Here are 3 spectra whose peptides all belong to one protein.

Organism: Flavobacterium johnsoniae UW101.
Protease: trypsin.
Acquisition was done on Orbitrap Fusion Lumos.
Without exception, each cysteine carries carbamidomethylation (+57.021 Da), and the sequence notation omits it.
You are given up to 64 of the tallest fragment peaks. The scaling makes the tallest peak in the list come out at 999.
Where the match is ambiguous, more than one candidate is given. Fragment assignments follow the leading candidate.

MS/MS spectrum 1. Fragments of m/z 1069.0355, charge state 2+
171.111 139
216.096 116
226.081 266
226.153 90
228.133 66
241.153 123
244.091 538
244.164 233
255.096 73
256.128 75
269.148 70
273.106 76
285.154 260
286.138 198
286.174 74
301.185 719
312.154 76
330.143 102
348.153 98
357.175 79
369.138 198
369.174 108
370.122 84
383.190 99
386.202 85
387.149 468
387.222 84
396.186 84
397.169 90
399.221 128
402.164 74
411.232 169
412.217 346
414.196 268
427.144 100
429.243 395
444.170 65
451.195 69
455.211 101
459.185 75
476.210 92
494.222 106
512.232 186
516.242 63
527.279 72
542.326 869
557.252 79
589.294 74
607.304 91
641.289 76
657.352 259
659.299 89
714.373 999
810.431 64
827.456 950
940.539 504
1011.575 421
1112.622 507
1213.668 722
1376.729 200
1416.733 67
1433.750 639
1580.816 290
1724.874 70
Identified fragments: {"244.164": "y2", "301.185": "y3", "429.243": "y4", "542.326": "y5", "657.352": "y6", "714.373": "y7", "827.456": "y8", "940.539": "y9", "1011.575": "y10", "1112.622": "y11", "1213.668": "y12", "1376.729": "y13", "1433.750": "y14", "1580.816": "y15", "171.111": "b2", "285.154": "b3", "414.196": "b4", "557.252": "b5", "226.153": "y2-H2O", "411.232": "y4-H2O", "412.217": "y4-NH3", "810.431": "y8-NH3", "1416.733": "y14-NH3", "396.186": "b4-H2O", "397.169": "b4-NH3", "386.202": "a4", "216.096": "internal-NE-CO", "226.081": "internal-NE-H2O", "228.133": "internal-LN", "244.091": "internal-NE", "255.096": "internal-EE[Methyl]-H2O", "273.106": "internal-EE[Methyl]", "286.138": "internal-LGD", "286.174": "internal-TAI", "330.143": "internal-E[Methyl]FG-H2O", "348.153": "internal-E[Methyl]FG", "357.175": "internal-LNE", "369.138": "internal-NEE[Methyl]-H2O", "387.149": "internal-NEE[Methyl]", "387.222": "internal-TTAI", "399.221": "internal-ILGD"}
Top candidate: GLNEE[Methyl]FGYTTAILGDLQGPK - 90%

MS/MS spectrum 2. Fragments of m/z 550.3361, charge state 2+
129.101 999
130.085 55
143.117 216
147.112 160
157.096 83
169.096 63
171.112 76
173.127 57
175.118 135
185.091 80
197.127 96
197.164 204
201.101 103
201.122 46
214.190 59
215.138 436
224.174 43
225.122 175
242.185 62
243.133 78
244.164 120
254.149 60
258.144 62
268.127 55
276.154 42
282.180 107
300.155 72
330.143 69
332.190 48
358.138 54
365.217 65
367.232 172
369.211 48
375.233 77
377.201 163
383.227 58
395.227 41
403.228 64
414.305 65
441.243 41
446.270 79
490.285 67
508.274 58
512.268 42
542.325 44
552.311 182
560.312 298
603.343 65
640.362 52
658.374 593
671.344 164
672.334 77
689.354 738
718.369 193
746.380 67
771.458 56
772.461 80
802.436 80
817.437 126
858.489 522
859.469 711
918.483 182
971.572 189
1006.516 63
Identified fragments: {"147.112": "y1", "276.154": "y2", "377.201": "y3", "490.285": "y4", "658.374": "y6", "771.458": "y7", "858.489": "y8", "971.572": "y9", "242.185": "b2", "129.101": "y1-H2O", "130.085": "y1-NH3", "258.144": "y2-H2O", "640.362": "y6-H2O", "224.174": "b2-H2O", "214.190": "a2", "282.180": "internal-LPA", "369.211": "internal-SLPA", "383.227": "internal-PALT", "512.268": "internal-PALTE"}
Top candidate: KISLPALTEK - 99%

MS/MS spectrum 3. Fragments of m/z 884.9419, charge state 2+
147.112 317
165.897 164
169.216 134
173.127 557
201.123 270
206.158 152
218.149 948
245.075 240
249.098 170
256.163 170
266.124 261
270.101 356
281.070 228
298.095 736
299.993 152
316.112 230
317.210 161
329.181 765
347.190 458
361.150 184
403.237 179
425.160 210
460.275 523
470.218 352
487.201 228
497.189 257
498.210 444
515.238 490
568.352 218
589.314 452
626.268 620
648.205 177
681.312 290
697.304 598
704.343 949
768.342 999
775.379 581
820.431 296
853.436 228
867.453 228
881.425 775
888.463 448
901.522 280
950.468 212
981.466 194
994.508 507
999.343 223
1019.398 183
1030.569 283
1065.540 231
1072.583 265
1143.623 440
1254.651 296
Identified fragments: {"147.112": "y1", "218.149": "y2", "347.190": "y3", "460.275": "y4", "589.314": "y5", "704.343": "y6", "775.379": "y7", "888.463": "y8", "1072.583": "y10", "1143.623": "y11", "201.123": "b2", "361.150": "b3", "498.210": "b4", "626.268": "b5", "697.304": "b6", "768.342": "b7", "881.425": "b8", "994.508": "b9", "1065.540": "b10", "329.181": "y3-H2O", "1254.651": "y12-NH3", "173.127": "a2", "470.218": "a4", "245.075": "internal-N[Deamidated]E", "256.163": "internal-AAL", "266.124": "internal-HQ", "270.101": "internal-CH-CO", "298.095": "internal-CH", "316.112": "internal-AN[Deamidated]E", "487.201": "internal-N[Deamidated]EIE", "497.189": "internal-CHQA"}
Top candidate: TVCHQAALLAN[Deamidated]EIEAK - 98%

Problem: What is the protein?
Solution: Pyruvate kinase (Fjoh_1141, A5FKV1).

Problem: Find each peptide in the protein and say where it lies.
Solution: GLNEEFGYTTAILGDLQGPK (55-74), KISLPALTEK (166-175), TVCHQAALLANEIEAK (361-376).

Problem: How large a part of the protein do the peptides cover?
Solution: In residues: 46 of 477, or 10%.